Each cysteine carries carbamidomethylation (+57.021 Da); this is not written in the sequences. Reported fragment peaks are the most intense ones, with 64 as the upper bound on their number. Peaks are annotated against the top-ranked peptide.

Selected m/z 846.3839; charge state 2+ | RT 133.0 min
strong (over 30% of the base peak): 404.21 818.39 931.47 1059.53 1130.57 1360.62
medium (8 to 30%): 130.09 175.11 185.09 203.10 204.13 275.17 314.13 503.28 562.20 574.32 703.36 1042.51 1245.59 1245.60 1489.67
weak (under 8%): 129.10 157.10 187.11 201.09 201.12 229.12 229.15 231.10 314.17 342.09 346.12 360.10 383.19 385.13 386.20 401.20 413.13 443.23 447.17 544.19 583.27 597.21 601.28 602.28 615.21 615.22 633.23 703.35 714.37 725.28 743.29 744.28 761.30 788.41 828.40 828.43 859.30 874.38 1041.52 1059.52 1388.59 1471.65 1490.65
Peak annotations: 931.47 (y9); 818.39 (y8); 1059.53 (y10); 1360.62 (y13); 1130.57 (y11); 404.21 (y4); 1042.51 (y10-17); 574.32 (y6); 1489.67 (y14); 275.17 (y3); 185.09 (b2-18); 703.36 (y7); 203.10 (b2); 503.28 (y5); 314.13 (b3-18); 204.13 (y2); 175.11 (a2); 1245.60 (y12); 562.20 (b5); 130.09 (y1-17); 386.20 (y4-18); 615.22 (b6-18); 761.30 (b7); 447.17 (b4); 342.09 (int(EDD-18)); 1041.52 (y10-18); 743.29 (b7-18); 360.10 (int(EDD)); 129.10 (y1-18); 231.10 (int(TE)); 346.12 (int(TED)); 544.19 (b5-18); 1471.65 (y14-18); 229.12 (int(ID)); 187.11 (y2-17); 201.12 (int(ID-28)); 874.38 (b8); 201.09 (int(EA)); 633.23 (b6)
Plausible peptides:
1) TTEDDAQIDEAVEAGK: very strong
Mods: none | Molecular formula: C68H110N18O32 | Precursor mass error: -0.1 ppm | Intensity explained: 84% | Protein: Cysteine--tRNA ligase (cysS, A0A0V8RZS3) | Protein positions: 165-180 | Order not fixed by the main ion series: G15-K16

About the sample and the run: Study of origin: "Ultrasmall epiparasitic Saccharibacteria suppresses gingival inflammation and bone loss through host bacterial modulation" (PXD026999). This one is from Schaalia odontolytica. Experimental condition: material: cell wall; medium: brain heart infusion (BHI) broth; time: 24 h growth; extract: mutanolysin-released cell wall proteins. Cleaved with trypsin. Recorded on Orbitrap Fusion.